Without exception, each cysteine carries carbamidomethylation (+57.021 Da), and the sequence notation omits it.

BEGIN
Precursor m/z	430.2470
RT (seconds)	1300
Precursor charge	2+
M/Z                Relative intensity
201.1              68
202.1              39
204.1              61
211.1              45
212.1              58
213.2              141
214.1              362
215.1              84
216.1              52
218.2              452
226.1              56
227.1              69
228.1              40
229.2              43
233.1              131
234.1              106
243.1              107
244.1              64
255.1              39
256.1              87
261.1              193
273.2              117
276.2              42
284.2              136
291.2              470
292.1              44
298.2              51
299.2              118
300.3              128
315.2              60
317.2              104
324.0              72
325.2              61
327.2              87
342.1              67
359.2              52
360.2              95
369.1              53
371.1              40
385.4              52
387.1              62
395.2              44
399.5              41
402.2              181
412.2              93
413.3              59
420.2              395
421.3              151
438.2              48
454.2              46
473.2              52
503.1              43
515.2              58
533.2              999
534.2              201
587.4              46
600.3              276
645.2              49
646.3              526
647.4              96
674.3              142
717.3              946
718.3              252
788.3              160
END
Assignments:
| m/z | ion |
|---|---|
| 234.1 | y2 |
| 291.2 | y3 |
| 420.2 | y4 |
| 533.2 | y5 |
| 646.3 | y6 |
| 717.3 | y7 |
| 359.2 | y7++ |
| 788.3 | y8 |
| 214.1 | b3 |
| 327.2 | b4 |
| 273.2 | y3-H2O |
| 402.2 | y4-H2O |
| 515.2 | y5-H2O |
| 299.2 | a4 |
| 412.2 | a5 |
| 534.2 | y5 isotope |
| 647.4 | y6 isotope |
| 718.3 | y7 isotope |
Best match: AAAIIEGSK 99%
PTMs: none
Molecular formula: C37H66N10O13
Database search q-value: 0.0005
Source protein: Phosphoribosylamine--glycine ligase (purD, P12039)
Residues: 95-103
Taxon: Bacillus subtilis
Order not shown by the fragments: S8-K9

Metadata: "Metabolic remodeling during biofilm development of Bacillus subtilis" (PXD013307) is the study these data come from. The sample was sourced from Bacillus subtilis subsp. subtilis NCIB 3610 = ATCC 6051 = DSM 10. Proteins were proteolysed with trypsin. The method of fragmentation was HCD. Low-resolution MS/MS; allow 0.5 m/z on fragment masses.